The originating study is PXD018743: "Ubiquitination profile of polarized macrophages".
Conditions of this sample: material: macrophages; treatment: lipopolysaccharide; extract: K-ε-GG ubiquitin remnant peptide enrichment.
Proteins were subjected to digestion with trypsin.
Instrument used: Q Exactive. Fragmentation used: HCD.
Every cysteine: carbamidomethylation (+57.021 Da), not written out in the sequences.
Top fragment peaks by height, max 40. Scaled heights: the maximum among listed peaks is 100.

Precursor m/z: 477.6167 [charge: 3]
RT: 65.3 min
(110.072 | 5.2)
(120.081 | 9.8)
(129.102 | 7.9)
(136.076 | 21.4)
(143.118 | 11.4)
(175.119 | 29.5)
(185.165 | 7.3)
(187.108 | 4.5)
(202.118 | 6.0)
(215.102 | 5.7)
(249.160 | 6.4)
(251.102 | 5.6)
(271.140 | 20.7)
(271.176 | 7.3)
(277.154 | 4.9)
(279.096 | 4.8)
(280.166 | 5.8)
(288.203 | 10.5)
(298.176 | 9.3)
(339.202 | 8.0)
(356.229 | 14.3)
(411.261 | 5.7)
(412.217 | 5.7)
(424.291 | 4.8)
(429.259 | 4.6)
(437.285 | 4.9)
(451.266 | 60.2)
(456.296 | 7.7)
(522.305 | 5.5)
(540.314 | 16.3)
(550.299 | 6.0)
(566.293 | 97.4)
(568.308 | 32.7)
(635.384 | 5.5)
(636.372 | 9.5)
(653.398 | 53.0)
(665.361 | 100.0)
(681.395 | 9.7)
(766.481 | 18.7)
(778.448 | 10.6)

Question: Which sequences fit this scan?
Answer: IK[+114.0429]PSLIVDYLR - 0.99

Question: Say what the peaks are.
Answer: 136.076 is imm. Y, 175.119 is y(1), 187.108 is int(VD-CO), 215.102 is int(VD), 249.160 is int(YL-CO), 251.102 is int(DY-CO), 271.176 is y(2)-NH3, 277.154 is int(YL), 279.096 is int(DY), 280.166 is int(PSL-H2O), 288.203 is y(2), 298.176 is int(PSL), 339.202 is b(2)-NH3, 356.229 is b(2), 411.261 is int(PSLI), 451.266 is y(3), 522.305 is b(4)-H2O, 540.314 is b(4), 566.293 is y(4), 635.384 is b(5)-H2O, 636.372 is b(5)-NH3, 653.398 is b(5), 665.361 is y(5), 766.481 is b(6), 778.448 is y(6)

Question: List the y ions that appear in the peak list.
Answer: y1, y2, y3, y4, y5 and y6.

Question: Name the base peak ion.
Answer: The signal at m/z 665.361 corresponds to y(5), namely the last 5 residues (VDYLR), charge 1+.

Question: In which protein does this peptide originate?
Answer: Protein mono-ADP-ribosyltransferase PARP14 (Parp14, Q2EMV9), residues 675 to 685.